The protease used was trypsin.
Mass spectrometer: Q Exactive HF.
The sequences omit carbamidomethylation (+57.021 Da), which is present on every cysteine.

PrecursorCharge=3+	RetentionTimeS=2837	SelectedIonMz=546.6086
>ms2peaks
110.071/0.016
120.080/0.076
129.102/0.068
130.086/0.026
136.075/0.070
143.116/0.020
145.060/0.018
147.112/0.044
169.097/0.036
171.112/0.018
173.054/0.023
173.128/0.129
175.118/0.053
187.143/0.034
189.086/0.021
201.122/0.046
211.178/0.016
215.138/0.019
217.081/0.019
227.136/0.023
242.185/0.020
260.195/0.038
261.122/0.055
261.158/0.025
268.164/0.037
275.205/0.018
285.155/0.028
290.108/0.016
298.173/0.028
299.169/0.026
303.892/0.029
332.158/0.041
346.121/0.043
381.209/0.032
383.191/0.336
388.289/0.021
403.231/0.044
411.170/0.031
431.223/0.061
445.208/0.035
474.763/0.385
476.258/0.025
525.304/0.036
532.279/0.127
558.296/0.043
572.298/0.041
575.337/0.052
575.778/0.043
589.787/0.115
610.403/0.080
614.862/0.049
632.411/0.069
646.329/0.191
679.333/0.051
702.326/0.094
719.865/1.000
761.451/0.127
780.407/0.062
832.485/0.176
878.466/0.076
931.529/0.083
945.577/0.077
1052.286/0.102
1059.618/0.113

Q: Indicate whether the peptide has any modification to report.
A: No modifications to list.

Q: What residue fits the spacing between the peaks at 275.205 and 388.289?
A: Delta = 113.084; match: leucine or isoleucine (L/I) (residue mass 113.084).

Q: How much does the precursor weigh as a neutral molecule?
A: Neutral mass: 1636.804 Da; formula: (m/z − 1.00728) × 3.

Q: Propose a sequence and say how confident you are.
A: DGDGYANLAEMLLKK, confident, 99%

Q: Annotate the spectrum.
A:
| m/z | ion |
|---|---|
| 129.102 | y1-H2O |
| 130.086 | y1-NH3 |
| 136.075 | Imm-Y |
| 145.060 | a2 |
| 147.112 | y1 |
| 173.054 | b2 |
| 275.205 | y2 |
| 388.289 | y3 |
| 632.411 | y5 |
| 761.451 | y6 |
| 832.485 | y7 |
| 945.577 | y8 |
| 1059.618 | y9 |

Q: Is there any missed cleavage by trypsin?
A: 1 (after K14).